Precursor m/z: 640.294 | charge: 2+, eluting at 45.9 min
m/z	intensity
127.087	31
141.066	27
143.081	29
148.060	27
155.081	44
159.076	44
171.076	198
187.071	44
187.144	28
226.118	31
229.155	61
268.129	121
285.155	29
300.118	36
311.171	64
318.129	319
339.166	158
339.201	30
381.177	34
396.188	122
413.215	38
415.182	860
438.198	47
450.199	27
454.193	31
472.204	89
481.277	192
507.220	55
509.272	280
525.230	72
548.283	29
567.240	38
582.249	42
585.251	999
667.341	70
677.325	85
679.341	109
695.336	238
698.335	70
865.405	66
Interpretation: EGDLGMVAMNSR
Confidence in the match: 0.80
Observed mass: 1278.573 Da
Peak identities: 865.405 (y8) | 187.071 (b2) | 415.182 (b4) | 472.204 (b5) | 396.188 (y7-NH3^2+) | 454.193 (b5-H2O) | 159.076 (a2)

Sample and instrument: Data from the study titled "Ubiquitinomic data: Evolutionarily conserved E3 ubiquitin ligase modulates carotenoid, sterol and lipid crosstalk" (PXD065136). This one is from Phaffia rhodozyma. Sample details: strain: CBS 6938; material: cells; time: 12 h culture; extract: K-ε-GG ubiquitin remnant peptide enrichment. The digestion used trypsin. Acquisition details: instrument Q Exactive HF-X, fragmentation HCD.